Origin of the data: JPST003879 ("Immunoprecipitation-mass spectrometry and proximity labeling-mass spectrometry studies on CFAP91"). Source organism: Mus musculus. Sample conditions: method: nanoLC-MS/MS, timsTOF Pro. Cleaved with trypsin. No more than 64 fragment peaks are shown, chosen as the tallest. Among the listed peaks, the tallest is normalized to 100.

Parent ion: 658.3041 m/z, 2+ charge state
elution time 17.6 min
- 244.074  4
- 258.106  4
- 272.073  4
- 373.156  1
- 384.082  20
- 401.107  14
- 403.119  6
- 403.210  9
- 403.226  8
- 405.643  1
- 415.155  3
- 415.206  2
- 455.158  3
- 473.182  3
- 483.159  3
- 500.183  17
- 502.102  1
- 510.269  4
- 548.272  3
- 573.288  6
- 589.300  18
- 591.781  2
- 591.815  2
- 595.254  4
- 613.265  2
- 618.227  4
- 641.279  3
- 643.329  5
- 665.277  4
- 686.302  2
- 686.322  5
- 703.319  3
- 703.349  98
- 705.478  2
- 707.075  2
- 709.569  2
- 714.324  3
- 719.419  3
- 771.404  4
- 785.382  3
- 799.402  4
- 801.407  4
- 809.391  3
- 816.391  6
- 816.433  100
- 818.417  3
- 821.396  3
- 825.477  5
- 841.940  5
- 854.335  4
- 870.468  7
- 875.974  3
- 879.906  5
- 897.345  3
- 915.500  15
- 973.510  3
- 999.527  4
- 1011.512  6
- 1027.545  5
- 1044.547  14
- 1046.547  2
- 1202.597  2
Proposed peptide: C[Carbamidomethyl]Q[Ammonia-loss]EVINWLDR [strong, 90%]
Molecular formula: C57H86N16O18S
Residues whose order the peaks leave open: C1-Q2, L8-R10
Peak annotations:
403.226  y_3
589.300  y_4
703.349  y_5
816.433  y_6
915.500  y_7
1044.547  y_8
272.073  b_2
401.107  b_3
500.183  b_4
613.265  b_5
686.322  y_5-NH3
799.402  y_6-NH3
384.082  b_3-NH3
483.159  b_4-NH3
595.254  b_5-H2O
244.074  a_2